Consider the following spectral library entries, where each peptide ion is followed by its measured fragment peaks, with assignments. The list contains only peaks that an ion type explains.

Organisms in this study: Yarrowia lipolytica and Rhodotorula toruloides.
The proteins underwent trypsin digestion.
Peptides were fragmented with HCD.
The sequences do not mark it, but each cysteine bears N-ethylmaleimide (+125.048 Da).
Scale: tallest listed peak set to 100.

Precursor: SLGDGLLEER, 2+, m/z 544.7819
173.127 / 72 <a2+>
175.118 / 3 <y1+>
201.122 / 25 <b2+>
258.144 / 4 <b3+>
304.161 / 5 <y2+>
373.171 / 2 <b4+>
412.182 / 2 <b5-H2O+>
433.203 / 7 <y3+>
501.267 / 2 <y9++>
525.266 / 2 <b6-H2O+>
535.776 / 4 <precursor-H2O++>
659.374 / 4 <y5+>
716.393 / 21 <y6+>
831.419 / 11 <y7+>
870.430 / 5 <y8-H2O+>
888.441 / 100 <y8+>
Confidence: very high